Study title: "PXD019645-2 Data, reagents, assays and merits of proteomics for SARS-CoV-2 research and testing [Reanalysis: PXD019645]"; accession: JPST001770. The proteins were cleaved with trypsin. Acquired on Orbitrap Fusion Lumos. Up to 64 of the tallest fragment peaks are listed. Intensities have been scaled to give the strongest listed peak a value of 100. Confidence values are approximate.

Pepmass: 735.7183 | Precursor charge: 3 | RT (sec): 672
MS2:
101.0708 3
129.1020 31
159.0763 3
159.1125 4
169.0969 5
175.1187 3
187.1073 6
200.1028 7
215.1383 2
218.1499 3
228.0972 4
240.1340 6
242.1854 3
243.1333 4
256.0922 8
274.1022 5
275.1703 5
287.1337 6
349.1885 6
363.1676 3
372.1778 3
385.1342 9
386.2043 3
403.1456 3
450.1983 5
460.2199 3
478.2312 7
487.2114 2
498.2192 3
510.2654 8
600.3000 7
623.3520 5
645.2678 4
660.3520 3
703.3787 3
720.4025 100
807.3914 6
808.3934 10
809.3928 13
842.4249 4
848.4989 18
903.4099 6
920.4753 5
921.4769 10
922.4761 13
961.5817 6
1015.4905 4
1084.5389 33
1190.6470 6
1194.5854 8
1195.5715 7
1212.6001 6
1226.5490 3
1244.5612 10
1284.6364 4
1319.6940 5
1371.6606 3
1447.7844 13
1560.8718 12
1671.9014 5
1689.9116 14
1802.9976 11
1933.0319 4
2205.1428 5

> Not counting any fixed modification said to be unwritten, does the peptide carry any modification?
No.

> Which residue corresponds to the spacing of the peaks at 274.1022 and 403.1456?
Taking the difference yields 129.0434, in agreement with glutamate (E), residue mass 129.0426.

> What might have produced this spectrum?
DGTELELKENDIKPLTSFR
How sure: high

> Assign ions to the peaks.
175.1187 y1
510.2654 y4
623.3520 y5
720.4025 y6
848.4989 y7
961.5817 y8
1190.6470 y10
1319.6940 y11
660.3520 y11^2
1447.7844 y12
1560.8718 y13
1689.9116 y14
1802.9976 y15
274.1022 b3
403.1456 b4
645.2678 b6
1015.4905 b9
1244.5612 b11
703.3787 y6-17
1671.9014 y14-18
256.0922 b3-18
385.1342 b4-18
498.2192 b5-18
1226.5490 b11-18
2205.1428 p
159.0763 int GT
215.1383 int LT
242.1854 int LK
243.1333 int EL
372.1778 int ELE
487.2114 int KEND

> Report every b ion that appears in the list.
b3, b4, b6, b9 and b11.